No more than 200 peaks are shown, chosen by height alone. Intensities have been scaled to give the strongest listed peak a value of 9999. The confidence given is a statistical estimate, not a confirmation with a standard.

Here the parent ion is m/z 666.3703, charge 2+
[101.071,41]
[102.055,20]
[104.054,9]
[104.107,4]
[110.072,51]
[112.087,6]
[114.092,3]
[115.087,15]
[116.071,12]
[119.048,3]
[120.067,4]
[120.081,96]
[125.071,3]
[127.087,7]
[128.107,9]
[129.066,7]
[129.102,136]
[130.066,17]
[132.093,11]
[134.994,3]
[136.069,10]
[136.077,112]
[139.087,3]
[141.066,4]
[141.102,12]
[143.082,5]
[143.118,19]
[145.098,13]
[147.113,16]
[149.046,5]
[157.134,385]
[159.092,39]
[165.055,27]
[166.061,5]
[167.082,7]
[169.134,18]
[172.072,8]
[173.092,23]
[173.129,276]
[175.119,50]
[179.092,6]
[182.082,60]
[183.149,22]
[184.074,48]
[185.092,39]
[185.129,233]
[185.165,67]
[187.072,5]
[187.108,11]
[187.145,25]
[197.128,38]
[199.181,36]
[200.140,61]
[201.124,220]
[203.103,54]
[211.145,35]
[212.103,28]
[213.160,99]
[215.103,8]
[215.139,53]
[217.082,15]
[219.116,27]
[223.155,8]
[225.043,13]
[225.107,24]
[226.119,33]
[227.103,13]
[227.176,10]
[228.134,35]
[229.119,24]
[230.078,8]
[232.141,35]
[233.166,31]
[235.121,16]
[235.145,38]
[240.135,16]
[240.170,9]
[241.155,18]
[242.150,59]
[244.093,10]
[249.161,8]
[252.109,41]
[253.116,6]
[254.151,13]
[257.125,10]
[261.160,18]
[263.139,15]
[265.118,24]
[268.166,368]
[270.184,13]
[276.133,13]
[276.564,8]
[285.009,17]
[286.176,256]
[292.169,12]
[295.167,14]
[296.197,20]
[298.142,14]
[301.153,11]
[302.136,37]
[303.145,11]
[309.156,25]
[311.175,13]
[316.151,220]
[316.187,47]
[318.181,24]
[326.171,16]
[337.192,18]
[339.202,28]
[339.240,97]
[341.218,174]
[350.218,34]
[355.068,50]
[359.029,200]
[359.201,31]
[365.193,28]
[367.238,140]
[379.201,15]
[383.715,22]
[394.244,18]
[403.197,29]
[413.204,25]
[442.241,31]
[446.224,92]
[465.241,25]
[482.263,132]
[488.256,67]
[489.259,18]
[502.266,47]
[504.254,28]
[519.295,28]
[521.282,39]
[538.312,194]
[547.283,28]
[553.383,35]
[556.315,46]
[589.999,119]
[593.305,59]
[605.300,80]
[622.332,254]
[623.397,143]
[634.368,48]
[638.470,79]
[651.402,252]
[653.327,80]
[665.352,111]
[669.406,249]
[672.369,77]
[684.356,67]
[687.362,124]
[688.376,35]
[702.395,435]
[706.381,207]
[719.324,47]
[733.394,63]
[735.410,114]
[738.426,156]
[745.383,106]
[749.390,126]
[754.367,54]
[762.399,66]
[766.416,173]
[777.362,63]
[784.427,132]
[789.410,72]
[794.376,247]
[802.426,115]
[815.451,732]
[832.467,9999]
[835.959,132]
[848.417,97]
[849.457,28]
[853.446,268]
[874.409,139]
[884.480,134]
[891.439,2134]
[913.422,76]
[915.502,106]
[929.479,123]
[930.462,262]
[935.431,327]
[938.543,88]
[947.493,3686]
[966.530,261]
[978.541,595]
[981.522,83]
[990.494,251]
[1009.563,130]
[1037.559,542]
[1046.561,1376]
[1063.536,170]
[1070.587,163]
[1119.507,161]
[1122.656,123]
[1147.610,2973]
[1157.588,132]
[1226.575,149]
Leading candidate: AITVDPIRGNLY
Assignment confidence: 99%
Mods: none
Elemental formula: C60H98N16O18
Precursor error: +1.2 ppm
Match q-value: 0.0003
Measured neutral mass: 1330.726 Da
Specificity: one end was not made by the enzyme
Peaks accounted for: y7+ at 832.47, y8+ at 947.49, y10+ at 1147.61, y9+ at 1046.56, a2+ at 157.13, b3-H2O+ at 268.17, int TV-CO at 173.13, y8-NH3+ at 930.46, b3+ at 286.18, y5+ at 622.33, b2+ at 185.13, int TV at 201.12, int TVD at 316.15, int PIRGN at 538.31, b4-H2O+ at 367.24, b5-H2O+ at 482.26, y8-H2O+ at 929.48, y6+ at 735.41, imm(Y) at 136.08, y5-NH3+ at 605.30, int NL-CO at 200.14, y1+ at 182.08, int IT at 215.14, int IT-H2O at 197.13, int NL at 228.13, int PI at 211.15, b10++ at 519.30, int IT-CO at 187.15, y8-H2O++ at 465.24, int TVDP at 413.20, int PI-CO at 183.15, int DPI at 326.17, y2+ at 295.17, int TVD-H2O at 298.14, int VD-CO at 187.11, int VD at 215.10, int GN at 172.07, imm(R-NH3) at 112.09

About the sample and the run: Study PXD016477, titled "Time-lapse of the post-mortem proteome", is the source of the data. The sample was sourced from Mus musculus. Dentaries cleaned, crushed, HCl-demineralised; pellet resuspended in ammonium bicarbonate/DTT/urea, trypsin digested; nano-LC C18 120 min gradient on Q Exactive, DDA top-10, label-free spectral counting. Experimental condition: strain: CBB6F1; material: mandible (dentary); genotype: wild type; treatment: post-mortem at 21 °C; time: 24 h post-mortem. The peptides result from digestion with trypsin. Instrument | Q Exactive.